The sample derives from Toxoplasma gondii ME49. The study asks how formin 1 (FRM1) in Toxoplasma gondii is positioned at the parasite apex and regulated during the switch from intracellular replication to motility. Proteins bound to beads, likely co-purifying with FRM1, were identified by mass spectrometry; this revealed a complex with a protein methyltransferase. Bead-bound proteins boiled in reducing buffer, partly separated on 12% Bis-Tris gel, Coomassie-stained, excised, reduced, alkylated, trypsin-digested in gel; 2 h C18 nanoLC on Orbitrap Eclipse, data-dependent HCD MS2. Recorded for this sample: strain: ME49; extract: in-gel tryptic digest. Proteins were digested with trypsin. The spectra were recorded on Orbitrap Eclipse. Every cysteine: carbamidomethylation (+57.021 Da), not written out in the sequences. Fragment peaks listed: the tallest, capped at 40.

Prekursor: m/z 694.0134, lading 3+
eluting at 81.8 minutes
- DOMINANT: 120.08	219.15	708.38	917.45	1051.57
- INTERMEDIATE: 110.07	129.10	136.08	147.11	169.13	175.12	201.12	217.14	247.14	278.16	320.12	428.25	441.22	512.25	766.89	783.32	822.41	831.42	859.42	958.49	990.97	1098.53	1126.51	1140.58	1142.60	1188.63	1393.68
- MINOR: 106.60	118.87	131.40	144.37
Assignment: VFGDESTGVHPFVPVAYMK - very strong, 99%
Modifications: none
Molecular formula: C97H142N22O27S
Intensity explained: 72%
Bond coverage: 12 of 18
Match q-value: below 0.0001
Protein match: Transmembrane protein (TGME49_213910, S8FC61)
Residues: 6-24
Organism: Toxoplasma gondii
Peak annotations: Imm-H (110.07), Imm-F (120.08), y1-H2O (129.10), Imm-Y (136.08), y1 (147.11), a2 (219.15), b2 (247.14), y2 (278.16), internal FGD (320.12), y3 (441.22), y4 (512.25), y6 (708.38), y14++ (766.89), y15-H2O++ (822.41), y15++ (831.42), y17++ (917.45), y18++ (990.97), y9 (1051.57), b11 (1126.51), y10 (1188.63)